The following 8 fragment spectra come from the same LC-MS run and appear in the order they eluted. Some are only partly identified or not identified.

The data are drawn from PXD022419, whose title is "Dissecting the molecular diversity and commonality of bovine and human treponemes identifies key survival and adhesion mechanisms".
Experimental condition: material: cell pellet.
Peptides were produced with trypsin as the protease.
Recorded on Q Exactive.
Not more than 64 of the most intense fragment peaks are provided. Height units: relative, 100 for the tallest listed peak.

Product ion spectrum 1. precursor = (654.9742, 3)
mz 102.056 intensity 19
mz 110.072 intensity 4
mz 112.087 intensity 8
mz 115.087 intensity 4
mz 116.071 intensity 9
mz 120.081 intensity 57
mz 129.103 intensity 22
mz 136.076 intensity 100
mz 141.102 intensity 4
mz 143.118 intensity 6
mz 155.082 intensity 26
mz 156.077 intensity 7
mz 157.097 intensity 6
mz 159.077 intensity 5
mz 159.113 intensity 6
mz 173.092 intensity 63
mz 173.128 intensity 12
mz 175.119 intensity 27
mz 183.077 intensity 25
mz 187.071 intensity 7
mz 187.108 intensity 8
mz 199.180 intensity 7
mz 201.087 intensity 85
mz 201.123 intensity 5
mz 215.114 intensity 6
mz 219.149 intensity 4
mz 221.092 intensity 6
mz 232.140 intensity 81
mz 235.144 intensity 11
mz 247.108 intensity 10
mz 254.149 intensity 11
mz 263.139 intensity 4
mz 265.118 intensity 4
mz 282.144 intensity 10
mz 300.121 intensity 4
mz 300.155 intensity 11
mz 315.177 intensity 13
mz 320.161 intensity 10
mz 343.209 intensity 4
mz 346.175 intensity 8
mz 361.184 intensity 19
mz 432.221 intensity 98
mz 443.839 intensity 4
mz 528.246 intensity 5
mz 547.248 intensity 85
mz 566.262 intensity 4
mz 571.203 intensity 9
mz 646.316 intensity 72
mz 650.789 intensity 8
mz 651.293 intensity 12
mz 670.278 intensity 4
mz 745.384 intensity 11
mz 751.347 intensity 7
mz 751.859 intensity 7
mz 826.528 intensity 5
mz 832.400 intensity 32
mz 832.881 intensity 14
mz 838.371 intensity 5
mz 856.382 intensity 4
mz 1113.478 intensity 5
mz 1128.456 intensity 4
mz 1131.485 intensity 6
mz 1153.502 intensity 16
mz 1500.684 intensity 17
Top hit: EAVYTVFPSDSVVDAEGR with a sodium ion in place of a proton (+21.982 Da); the site is not settled
Match confidence: 0.90
Other contenders: nothing close
Annotation: 102.06 (a1), 112.09 (R-NH3 immonium), 120.08 (F immonium), 136.08 (Y immonium), 159.08 (internal DA-CO), 159.11 (internal SV-CO), 173.09 (a2), 173.13 (internal TV-CO), 175.12 (y1), 183.08 (b2-H2O), 187.07 (internal DA), 187.11 (internal SV), 201.09 (b2), 201.12 (internal TV), 215.11 (y2-NH3), 232.14 (y2), 235.14 (internal VY-CO), 263.14 (internal VY), 265.12 (y5-H2O++), 282.14 (b3-H2O), 300.16 (b3), 361.18 (y3), 432.22 (y4), 547.25 (y5), 646.32 (y6), 650.79 (y12++), 651.29 (y12++ iso1), 745.38 (y7), 1113.48 (b10-H2O), 1131.49 (b10), 1153.50 (y11), 1500.68 (y14)

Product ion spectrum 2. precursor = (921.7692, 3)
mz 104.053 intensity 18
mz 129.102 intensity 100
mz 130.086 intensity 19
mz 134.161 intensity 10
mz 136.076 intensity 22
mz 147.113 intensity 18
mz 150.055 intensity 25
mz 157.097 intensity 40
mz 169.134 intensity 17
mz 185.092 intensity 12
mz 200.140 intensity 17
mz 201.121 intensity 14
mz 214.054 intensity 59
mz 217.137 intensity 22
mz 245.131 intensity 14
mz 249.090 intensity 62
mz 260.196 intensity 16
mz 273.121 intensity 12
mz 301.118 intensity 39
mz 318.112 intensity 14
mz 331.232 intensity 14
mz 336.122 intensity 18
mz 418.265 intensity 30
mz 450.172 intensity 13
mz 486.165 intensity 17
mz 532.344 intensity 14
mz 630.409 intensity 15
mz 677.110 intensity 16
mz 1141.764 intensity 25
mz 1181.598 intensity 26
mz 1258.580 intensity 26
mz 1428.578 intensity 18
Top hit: TM(ox)SANLMTAMKEQEN(deam)GSYEVLSAIK
Match confidence: 0.90
Other contenders: nothing close
Mods: oxidation on M2 and deamidation on N15; Precursor error: +1.6 ppm; Cleavages seen: 7 of 24
Annotation: 104.05 (M immonium), 129.10 (y1-H2O), 130.09 (y1-NH3), 136.08 (Y immonium), 147.11 (y1), 185.09 (b2-CH4SO), 201.12 (y4-NH3++), 249.09 (b2), 260.20 (y2), 273.12 (internal SAN), 318.11 (b3-H2O), 331.23 (y3), 336.12 (b3), 418.27 (y4), 1181.60 (y11)

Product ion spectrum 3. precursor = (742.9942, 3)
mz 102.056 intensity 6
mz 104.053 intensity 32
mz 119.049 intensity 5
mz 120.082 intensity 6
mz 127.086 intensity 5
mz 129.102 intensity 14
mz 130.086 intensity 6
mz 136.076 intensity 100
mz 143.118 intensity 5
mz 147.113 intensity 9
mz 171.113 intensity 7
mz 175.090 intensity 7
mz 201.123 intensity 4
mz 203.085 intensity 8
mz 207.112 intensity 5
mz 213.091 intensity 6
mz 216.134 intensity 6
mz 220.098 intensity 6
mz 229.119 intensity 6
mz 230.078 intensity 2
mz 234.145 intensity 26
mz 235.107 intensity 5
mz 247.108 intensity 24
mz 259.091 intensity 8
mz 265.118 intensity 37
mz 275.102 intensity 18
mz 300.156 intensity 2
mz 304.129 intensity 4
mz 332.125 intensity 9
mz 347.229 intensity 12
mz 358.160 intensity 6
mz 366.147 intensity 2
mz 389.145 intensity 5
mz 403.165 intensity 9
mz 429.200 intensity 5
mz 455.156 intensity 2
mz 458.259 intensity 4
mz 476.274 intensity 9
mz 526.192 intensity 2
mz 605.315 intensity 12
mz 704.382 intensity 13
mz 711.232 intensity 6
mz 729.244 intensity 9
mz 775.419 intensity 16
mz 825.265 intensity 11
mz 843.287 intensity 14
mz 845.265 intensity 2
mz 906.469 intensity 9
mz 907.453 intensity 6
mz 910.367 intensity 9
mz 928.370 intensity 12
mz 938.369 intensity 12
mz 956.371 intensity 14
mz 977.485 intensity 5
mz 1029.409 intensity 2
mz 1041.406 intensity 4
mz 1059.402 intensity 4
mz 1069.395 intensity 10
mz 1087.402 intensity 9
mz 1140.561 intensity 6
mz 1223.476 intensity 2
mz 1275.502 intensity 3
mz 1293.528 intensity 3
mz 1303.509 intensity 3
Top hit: EYGGAGGDNLMYAMAVEELSK and a sodium ion in place of a proton (+21.982 Da), position not fixed by the fragments
Match confidence: 0.90
Other contenders: nothing close
Annotation: 102.06 (a1), 104.05 (M immonium), 129.10 (y1-H2O), 130.09 (y1-NH3), 136.08 (Y immonium), 143.12 (internal AV-CO), 147.11 (y1), 171.11 (internal AV), 175.09 (internal AM-CO), 201.12 (internal LS), 203.09 (internal AM), 207.11 (internal YA-CO), 216.13 (y2-H2O), 229.12 (internal VE), 234.15 (y2), 235.11 (internal YA), 259.09 (internal EE), 265.12 (a2), 275.10 (b2-H2O), 300.16 (internal AVE), 332.13 (b3-H2O), 347.23 (y3), 358.16 (internal VEE), 366.15 (internal MYA), 389.15 (b4-H2O), 429.20 (internal AVEE), 458.26 (y4-H2O), 476.27 (y4), 605.32 (y5), 704.38 (y6), 711.23 (b8-H2O), 729.24 (b8), 775.42 (y7), 843.29 (b9), 928.37 (a10), 938.37 (b10-H2O), 956.37 (b10), 1069.40 (b11-H2O), 1087.40 (b11), 1140.56 (y10), 1303.51 (b13-H2O)

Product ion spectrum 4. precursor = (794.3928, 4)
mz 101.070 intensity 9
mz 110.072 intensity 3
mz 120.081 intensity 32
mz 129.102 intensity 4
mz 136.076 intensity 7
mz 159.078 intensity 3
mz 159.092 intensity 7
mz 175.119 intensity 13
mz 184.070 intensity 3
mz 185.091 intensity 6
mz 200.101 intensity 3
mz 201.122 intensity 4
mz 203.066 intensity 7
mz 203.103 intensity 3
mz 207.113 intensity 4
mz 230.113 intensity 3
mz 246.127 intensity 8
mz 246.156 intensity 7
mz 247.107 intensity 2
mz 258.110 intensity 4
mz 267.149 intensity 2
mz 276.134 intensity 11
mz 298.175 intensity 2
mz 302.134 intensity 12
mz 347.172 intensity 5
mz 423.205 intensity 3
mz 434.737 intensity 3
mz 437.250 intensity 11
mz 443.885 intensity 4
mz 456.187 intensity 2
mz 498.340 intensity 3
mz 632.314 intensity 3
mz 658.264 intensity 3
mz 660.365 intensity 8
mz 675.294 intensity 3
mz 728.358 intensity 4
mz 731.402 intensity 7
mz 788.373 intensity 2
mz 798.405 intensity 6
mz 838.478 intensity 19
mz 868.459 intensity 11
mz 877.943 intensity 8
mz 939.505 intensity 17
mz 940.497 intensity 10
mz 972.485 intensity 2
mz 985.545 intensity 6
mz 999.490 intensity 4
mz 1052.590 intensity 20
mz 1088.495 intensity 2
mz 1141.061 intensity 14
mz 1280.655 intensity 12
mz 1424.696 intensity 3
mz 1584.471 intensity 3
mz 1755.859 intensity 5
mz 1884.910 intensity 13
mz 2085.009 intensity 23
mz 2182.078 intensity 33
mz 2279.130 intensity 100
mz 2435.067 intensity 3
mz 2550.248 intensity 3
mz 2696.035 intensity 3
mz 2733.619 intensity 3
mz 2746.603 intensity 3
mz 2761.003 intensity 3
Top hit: QTGWAMLASNSVQEVM(ox)DSAVIAHAATLEAR at M+1
Match confidence: 0.90
Other contenders: nothing close
Mods: oxidation on M16; Cleavages seen: 11 of 29
Annotation: 101.07 (a1), 110.07 (H immonium), 159.09 (W immonium), 175.12 (y1), 230.11 (b2), 246.16 (y2), 434.74 (y8++), 437.25 (y13+++), 456.19 (b4-NH3), 658.26 (b6-NH3), 660.37 (y6), 675.29 (b6), 731.40 (y7), 788.37 (b7), 868.46 (y8), 939.51 (y9), 1052.59 (y10)

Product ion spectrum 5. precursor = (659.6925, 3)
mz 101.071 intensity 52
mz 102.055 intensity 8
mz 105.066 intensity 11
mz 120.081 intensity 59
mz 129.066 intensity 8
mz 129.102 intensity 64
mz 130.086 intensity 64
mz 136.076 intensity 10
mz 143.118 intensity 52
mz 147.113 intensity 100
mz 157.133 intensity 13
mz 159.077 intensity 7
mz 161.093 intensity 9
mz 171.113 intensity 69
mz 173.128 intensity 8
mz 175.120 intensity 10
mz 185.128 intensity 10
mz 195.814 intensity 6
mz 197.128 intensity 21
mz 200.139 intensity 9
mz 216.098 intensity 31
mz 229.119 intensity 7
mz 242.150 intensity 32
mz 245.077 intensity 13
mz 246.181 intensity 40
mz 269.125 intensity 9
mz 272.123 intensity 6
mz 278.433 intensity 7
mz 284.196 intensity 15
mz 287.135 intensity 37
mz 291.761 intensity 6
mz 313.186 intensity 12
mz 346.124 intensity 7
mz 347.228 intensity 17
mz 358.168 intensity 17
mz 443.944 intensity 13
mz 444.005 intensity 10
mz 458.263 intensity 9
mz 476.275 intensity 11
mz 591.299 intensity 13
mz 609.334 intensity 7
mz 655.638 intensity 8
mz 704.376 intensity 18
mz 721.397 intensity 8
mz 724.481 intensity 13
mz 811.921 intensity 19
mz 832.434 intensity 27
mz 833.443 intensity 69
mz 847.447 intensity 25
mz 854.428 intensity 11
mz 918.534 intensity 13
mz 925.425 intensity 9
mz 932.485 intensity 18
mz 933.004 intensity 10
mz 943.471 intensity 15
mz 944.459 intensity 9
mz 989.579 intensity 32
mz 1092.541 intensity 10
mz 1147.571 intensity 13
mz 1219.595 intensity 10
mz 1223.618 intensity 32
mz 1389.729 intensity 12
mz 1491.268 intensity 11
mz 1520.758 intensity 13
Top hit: no peptide assigned

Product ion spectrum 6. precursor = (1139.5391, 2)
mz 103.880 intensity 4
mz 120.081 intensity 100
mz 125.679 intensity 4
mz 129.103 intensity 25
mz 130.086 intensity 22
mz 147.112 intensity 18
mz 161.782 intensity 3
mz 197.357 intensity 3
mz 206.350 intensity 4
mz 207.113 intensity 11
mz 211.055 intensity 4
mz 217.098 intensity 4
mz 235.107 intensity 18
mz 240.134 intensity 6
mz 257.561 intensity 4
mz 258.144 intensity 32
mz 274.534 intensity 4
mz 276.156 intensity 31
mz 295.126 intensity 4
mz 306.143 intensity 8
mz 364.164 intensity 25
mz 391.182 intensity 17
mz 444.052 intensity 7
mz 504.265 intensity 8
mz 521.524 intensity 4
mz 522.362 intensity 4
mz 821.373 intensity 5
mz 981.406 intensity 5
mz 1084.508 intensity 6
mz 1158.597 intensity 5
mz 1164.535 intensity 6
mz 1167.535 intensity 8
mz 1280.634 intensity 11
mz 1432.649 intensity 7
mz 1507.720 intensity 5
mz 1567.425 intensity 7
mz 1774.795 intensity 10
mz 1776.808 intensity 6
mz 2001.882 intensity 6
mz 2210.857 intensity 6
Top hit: FSFASAC(cam)NLLGLEVQDLDEK and a sodium ion in place of a proton (+21.982 Da), position not fixed by the fragments
Match confidence: 0.40
Other contenders: something unlisted 0.60
Annotation: 120.08 (F immonium), 129.10 (y1-H2O), 130.09 (y1-NH3), 147.11 (y1), 207.11 (a2), 217.10 (b2-H2O), 235.11 (b2), 258.14 (y2-H2O), 276.16 (y2), 306.14 (internal SFA), 364.16 (b3-H2O), 391.18 (y3), 504.27 (y4), 981.41 (b9-NH3), 1167.54 (y10), 1280.63 (y11), 1432.65 (b13), 1774.80 (b16)

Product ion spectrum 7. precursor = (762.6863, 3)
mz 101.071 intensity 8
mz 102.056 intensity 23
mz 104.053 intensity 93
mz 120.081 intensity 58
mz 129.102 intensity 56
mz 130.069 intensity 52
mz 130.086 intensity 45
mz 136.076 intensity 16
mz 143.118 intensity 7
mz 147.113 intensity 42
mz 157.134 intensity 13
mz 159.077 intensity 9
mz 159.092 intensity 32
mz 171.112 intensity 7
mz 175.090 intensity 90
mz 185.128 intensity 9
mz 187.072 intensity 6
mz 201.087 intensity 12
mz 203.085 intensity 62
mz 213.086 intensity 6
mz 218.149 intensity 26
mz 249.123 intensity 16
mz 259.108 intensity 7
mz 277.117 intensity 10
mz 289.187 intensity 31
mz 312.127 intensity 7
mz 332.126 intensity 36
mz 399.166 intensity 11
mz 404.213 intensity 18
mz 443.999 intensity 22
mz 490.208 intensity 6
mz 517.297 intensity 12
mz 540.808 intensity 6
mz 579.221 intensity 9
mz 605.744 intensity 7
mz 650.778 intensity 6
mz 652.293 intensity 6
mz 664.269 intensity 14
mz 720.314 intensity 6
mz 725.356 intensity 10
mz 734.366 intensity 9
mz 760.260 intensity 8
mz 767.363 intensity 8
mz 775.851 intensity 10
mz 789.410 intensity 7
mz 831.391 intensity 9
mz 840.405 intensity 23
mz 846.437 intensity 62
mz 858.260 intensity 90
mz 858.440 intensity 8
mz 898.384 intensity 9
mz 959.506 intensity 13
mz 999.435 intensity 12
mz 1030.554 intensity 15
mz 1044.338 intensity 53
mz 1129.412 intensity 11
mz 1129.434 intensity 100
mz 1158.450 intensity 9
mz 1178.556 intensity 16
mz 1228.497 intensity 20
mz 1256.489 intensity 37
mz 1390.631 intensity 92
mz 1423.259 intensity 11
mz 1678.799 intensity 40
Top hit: MAEFEPDWIVAIGGGSALDAAK with a calcium ion in place of two protons (+37.947 Da) (unlocalised)
Match confidence: 0.90
Other contenders: nothing close
Annotation: 102.06 (E immonium), 104.05 (M immonium), 120.08 (F immonium), 129.10 (y1-H2O), 130.09 (y1-NH3), 143.12 (internal VA-CO), 147.11 (y1), 157.13 (internal AI-CO), 159.08 (internal SA), 159.09 (W immonium), 171.11 (internal VA), 175.09 (a2), 185.13 (internal AI), 187.07 (internal DA), 201.09 (internal AE), 203.09 (b2), 218.15 (y2), 249.12 (internal EF-CO), 259.11 (internal EF-H2O), 277.12 (internal EF), 289.19 (y3), 332.13 (b3), 404.21 (y4), 517.30 (y5), 789.41 (y9), 831.39 (y17-NH3++), 846.44 (y10), 858.26 (b7), 959.51 (y11), 1030.55 (y12), 1044.34 (b8), 1228.50 (a10), 1256.49 (b10), 1678.80 (y17)

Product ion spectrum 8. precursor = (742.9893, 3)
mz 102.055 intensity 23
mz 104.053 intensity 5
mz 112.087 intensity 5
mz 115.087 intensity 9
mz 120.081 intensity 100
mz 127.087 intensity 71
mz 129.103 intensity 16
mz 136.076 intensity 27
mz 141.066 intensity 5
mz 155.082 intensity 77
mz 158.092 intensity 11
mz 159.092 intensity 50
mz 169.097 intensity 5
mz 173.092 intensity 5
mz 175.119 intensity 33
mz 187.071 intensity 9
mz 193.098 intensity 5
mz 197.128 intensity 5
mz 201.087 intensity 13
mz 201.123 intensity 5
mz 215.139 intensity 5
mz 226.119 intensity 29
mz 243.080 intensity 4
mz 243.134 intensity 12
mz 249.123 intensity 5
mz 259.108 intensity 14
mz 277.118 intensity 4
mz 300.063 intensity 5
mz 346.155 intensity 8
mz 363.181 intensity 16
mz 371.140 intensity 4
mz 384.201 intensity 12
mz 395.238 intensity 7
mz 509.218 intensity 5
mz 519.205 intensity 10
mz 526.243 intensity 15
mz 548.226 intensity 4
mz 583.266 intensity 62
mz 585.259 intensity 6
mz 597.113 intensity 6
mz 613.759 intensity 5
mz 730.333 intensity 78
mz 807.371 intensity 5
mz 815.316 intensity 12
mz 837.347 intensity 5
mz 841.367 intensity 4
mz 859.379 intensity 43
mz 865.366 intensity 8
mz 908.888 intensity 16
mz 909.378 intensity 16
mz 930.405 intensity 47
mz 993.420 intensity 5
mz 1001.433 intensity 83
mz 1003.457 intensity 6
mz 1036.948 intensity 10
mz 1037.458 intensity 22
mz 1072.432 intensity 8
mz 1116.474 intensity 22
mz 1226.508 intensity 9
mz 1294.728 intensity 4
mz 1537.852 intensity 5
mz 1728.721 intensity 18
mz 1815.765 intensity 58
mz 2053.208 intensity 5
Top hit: GPAWSNSLFEDAAEFGYGMR with a sodium ion in place of a proton (+21.982 Da); the site is not settled
Match confidence: 0.90
Other contenders: nothing close
Annotation: 102.06 (E immonium), 104.05 (M immonium), 112.09 (R-NH3 immonium), 120.08 (F immonium), 127.09 (a2), 136.08 (Y immonium), 155.08 (b2), 158.09 (y1-NH3), 159.09 (W immonium), 169.10 (internal PA), 173.09 (internal AE-CO), 175.12 (y1), 187.07 (internal DA), 201.09 (internal AE), 201.12 (internal SL), 226.12 (b3), 249.12 (internal EF-CO), 259.11 (internal EF-H2O), 277.12 (internal EF), 346.16 (y3-NH3), 363.18 (y3), 509.22 (y4-NH3), 526.24 (y4), 583.27 (y5), 730.33 (y6), 841.37 (y7-H2O), 859.38 (y7), 930.41 (y8), 1036.95 (y18++), 1037.46 (y18++ iso1), 1116.47 (y10), 1226.51 (b11), 1728.72 (y15), 1815.77 (y16)